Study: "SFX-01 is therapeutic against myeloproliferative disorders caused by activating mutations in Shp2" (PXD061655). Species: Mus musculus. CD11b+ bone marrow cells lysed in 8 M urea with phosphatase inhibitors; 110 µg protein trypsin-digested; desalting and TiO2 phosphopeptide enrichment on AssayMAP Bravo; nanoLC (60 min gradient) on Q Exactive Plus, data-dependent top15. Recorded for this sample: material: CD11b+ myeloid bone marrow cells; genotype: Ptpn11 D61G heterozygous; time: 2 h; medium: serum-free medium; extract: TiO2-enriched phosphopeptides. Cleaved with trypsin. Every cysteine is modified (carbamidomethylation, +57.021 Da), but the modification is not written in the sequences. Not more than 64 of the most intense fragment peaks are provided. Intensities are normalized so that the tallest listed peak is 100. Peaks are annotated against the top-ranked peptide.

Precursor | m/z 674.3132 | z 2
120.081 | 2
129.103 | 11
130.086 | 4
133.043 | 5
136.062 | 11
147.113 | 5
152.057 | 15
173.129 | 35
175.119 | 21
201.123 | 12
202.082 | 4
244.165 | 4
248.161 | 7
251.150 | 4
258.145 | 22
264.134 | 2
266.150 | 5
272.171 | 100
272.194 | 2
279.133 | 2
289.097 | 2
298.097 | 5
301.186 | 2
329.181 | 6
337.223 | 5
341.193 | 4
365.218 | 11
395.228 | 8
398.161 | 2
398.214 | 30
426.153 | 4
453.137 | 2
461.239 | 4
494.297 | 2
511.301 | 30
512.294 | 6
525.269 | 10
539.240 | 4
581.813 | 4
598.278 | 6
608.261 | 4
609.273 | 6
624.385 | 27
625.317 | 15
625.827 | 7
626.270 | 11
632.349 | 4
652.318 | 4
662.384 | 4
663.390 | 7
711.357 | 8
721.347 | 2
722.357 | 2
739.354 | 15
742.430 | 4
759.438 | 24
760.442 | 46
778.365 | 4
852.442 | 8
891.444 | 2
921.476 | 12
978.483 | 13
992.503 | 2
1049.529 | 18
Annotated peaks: 175.119 [y1], 272.171 [y2], 609.273 [y5], 722.357 [y6], 201.123 [b2], 258.145 [b3], 329.181 [b4], 626.270 [b6], 739.354 [b7], 852.442 [b8], 341.193 [y3-H3PO4], 398.214 [y4-H3PO4], 511.301 [y5-H3PO4], 624.385 [y6-H3PO4], 921.476 [y8-H3PO4], 461.239 [y8-H3PO4^2+], 992.503 [y9-H3PO4], 1049.529 [y10-H3PO4], 525.269 [y10-H3PO4^2+], 581.813 [y11-H3PO4^2+], 608.261 [b6-H2O], 721.347 [b7-H2O], 891.444 [b9-H2O], 978.483 [b10-H3PO4], 173.129 [a2], 301.186 [a4], 598.278 [a6], 711.357 [a7], 251.150 [int(HL)], 289.097 [int(GAC)], 298.097 [int(CH)], 426.153 [int(GACH)], 133.043 [C(cam) immonium]
Interpretation: SLGACHLLGS(+79.97)PR [very strong]
PTMs: phosphorylation on S10
Elemental formula: C53H91N18O19PS
Error: -3.5 ppm
Share of listed intensity explained: 65%
Bond coverage: 8 of 11
Protein match: Nuclear factor of activated T-cells, cytoplasmic 1 (Nfatc1, O88942)
Protein positions: 226-237
Species: Mus musculus